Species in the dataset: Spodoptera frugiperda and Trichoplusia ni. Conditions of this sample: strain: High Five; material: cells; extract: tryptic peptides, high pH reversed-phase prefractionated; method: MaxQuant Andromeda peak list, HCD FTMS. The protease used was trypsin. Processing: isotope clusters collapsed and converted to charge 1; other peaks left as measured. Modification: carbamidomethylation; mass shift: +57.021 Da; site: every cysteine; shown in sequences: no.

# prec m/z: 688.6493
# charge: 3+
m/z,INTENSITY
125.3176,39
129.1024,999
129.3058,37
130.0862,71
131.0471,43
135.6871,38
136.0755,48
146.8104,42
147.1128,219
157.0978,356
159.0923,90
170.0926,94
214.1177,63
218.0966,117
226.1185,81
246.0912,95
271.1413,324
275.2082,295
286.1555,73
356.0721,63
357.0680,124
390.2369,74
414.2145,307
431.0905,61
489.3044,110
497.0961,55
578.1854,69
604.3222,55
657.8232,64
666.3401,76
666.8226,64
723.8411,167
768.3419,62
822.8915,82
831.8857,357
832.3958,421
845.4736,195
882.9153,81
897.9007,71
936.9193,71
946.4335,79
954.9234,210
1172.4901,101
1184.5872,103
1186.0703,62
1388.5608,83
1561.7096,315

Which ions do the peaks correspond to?
147.1128  y1
275.2082  y2
390.2369  y3
489.3044  y4
604.3222  y5
845.4736  y7
1184.5872  y10
666.3401  y11²⁺
723.8411  y12²⁺
1561.7096  y13
831.8857  y14²⁺
157.0978  b2
271.1413  b3
130.0862  y1-NH3
657.8232  y11-NH3²⁺
822.8915  y14-H2O²⁺
129.1024  a2
214.1177  int(VN)
218.0966  int(NM-CO)
246.0912  int(NM)

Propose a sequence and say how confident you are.
* GVNMTDDFDSHLQDVDKK 0.99

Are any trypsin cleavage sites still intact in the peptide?
Missed sites: 1, after K17.

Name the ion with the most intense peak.
Assignment for m/z 129.1024: a2, i.e. the first 2 residues (GV), charge 1+, minus CO.